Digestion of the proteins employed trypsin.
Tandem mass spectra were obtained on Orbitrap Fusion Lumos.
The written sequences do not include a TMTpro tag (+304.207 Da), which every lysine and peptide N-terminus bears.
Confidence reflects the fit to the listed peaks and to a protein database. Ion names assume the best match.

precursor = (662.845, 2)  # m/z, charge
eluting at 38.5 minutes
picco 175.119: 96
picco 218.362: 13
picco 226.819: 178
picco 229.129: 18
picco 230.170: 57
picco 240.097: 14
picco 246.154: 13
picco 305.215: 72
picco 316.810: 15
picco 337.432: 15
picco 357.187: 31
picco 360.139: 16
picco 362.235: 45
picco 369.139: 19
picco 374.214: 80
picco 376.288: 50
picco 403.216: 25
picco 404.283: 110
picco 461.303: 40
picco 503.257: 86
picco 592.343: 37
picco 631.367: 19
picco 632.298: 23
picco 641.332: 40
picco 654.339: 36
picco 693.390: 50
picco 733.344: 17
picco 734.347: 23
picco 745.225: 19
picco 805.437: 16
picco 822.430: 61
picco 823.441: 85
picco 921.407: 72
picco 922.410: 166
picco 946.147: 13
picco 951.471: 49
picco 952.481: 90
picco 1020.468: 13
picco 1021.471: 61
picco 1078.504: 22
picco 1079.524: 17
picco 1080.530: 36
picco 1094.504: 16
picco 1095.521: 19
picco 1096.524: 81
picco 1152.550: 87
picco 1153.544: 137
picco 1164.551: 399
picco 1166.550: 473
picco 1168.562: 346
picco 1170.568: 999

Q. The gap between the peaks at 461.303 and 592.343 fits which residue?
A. The distance between the peaks is 131.040, which fits the residue mass of methionine (M), 131.040.

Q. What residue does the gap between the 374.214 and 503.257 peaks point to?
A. The peaks are 129.043 apart, matching glutamate (E) with residue mass 129.043.

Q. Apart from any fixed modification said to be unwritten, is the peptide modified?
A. No, there is none to report.

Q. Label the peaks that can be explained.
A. y1 (175.12), y2 (246.15), y3 (374.21), y4 (503.26), y5 (632.30), y6 (733.34), y8 (921.41), b1 (404.28), b2 (461.30), b3 (592.34), b4 (693.39), b5 (822.43), b6 (951.47), b7 (1079.52), y2-NH3 (229.13), y3-NH3 (357.19), a1 (376.29), whole tag (305.22)

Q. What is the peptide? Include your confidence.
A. VGMTEEQAR
Confidence: 0.99